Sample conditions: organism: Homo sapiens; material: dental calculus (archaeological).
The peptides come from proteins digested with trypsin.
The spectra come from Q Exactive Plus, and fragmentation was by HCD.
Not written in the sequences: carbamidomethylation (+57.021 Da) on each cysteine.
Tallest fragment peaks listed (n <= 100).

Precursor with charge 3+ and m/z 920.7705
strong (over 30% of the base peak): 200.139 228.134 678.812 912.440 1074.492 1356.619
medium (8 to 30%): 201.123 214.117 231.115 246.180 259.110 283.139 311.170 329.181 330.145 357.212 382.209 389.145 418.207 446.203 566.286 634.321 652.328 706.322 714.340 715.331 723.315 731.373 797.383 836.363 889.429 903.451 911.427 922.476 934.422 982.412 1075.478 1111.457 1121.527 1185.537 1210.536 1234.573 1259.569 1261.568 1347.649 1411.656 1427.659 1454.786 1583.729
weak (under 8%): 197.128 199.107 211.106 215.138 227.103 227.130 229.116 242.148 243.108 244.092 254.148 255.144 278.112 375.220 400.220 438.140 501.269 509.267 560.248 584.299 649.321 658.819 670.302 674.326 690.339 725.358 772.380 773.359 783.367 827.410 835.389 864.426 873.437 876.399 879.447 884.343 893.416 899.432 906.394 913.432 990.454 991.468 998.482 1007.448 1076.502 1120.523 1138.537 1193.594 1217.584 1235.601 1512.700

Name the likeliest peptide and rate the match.
* NLTATTFNQENVAPGQYNYCVEVK 0.99

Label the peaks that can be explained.
246.18 [y2], 375.22 [y3], 634.32 [y5], 797.38 [y6], 911.43 [y7], 1074.49 [y8], 1259.57 [y10], 1356.62 [y11], 678.81 [y11 2+], 1427.66 [y12], 714.34 [y12 2+], 228.13 [b2], 329.18 [b3], 400.22 [b4], 501.27 [b5], 1120.52 [b10], 1234.57 [b11], 357.21 [y3-H2O], 893.42 [y7-H2O], 670.30 [y11-NH3 2+], 876.40 [y15-H2O 2+], 211.11 [b2-NH3], 311.17 [b3-H2O], 382.21 [b4-H2O], 584.30 [b6-H2O], 731.37 [b7-H2O], 200.14 [a2], 197.13 [int. LT-H2O], 201.12 [int. VE-CO], 214.12 [int. NV], 215.14 [int. LT], 229.12 [int. VE], 243.11 [int. NQ], 244.09 [int. EN], 278.11 [int. YN], 283.14 [int. PGQ], 389.15 [int. CVE], 438.14 [int. NYC], 446.20 [int. PGQY], 560.25 [int. PGQYN]

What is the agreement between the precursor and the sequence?
Using the theoretical m/z of 920.7693, one obtains an error of +1.3 ppm.